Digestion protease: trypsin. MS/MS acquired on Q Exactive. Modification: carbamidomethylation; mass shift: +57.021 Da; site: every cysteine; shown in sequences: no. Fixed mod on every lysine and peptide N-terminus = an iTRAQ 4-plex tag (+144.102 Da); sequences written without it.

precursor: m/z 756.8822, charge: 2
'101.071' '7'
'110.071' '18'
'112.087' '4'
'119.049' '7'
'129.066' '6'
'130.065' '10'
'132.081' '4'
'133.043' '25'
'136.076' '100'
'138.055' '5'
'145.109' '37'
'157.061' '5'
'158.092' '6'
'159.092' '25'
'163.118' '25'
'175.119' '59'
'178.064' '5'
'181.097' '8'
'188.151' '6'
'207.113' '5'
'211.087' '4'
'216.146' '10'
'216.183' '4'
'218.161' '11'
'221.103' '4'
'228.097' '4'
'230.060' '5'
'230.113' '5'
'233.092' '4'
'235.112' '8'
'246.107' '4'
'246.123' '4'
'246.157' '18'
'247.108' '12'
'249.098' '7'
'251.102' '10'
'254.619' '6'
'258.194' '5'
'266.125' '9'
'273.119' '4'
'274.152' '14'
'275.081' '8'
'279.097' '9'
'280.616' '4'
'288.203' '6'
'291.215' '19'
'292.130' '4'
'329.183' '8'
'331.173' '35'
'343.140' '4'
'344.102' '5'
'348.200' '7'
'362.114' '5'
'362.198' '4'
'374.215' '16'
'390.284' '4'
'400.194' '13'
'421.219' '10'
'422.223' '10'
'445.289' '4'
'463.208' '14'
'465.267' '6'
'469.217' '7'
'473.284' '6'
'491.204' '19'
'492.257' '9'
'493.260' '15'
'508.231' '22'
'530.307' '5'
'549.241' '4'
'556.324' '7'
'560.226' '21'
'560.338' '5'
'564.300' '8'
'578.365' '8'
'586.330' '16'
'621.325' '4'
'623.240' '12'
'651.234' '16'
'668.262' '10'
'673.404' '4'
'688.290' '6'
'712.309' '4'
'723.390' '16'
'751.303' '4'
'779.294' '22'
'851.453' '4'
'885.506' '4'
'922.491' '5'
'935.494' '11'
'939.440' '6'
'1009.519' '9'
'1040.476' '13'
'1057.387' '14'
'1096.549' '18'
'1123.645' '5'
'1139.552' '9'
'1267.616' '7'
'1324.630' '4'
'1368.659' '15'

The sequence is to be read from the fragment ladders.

Neutral mass 1511.750 Da (precursor m/z 756.8822, 2+).

For the y series, read from the C-terminus and start from water plus a proton (19.018):
y1 175.119: +156.101 = R
y? 549.241: +374.122 = a gap, left open
y? 712.309: +163.068 = Y
y? 939.440: +227.131 = a gap that may be A + R, or L/I + N, or Q + V (this step gives no order)
y? 1040.476: +101.036 = T
y? 1139.552: +99.076 = V
y? 1267.616: +128.064 = Q
From: last y ion; to: whole peptide (MH+); difference: 245.14 = T with the terminal +144.10

b series from the N-terminal end, starting value H+ (1.007):
b1 246.157: +245.150 = T with the terminal +144.10
b2 374.215: +128.058 = Q
b3 473.284: +99.069 = V
b5 673.404: +200.120 = a gap that may be L/I + S, or T + V (this step gives no order)

Between the cleavages of b 673.404 and y 939.440, by the precursor mass: 99.08 = V
Between the cleavages of b 673.404 and y 712.309, by the precursor mass: 128.05 = Q

Sequence with mass gaps: TQVTVQY[374.122 Da]R.

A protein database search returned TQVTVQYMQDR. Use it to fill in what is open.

MQD accounts for the 374.122 gap (calc. 374.126).
Peptide mass: 1511.752 Da (calculated).

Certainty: 99%
Peak identities:
101.07,Q immonium
112.09,R-NH3 immonium
136.08,Y immonium
145.11,cleaved tag
158.09,y1-NH3
175.12,y1
218.16,a1
246.16,b1
273.12,y2-NH3
329.18,int QVT
374.22,b2
400.19,y3-H2O
445.29,a3
473.28,b3
549.24,y4
556.32,b4-H2O
673.40,b5
712.31,y5
939.44,y7
1040.48,y8
1139.55,y9
1267.62,y10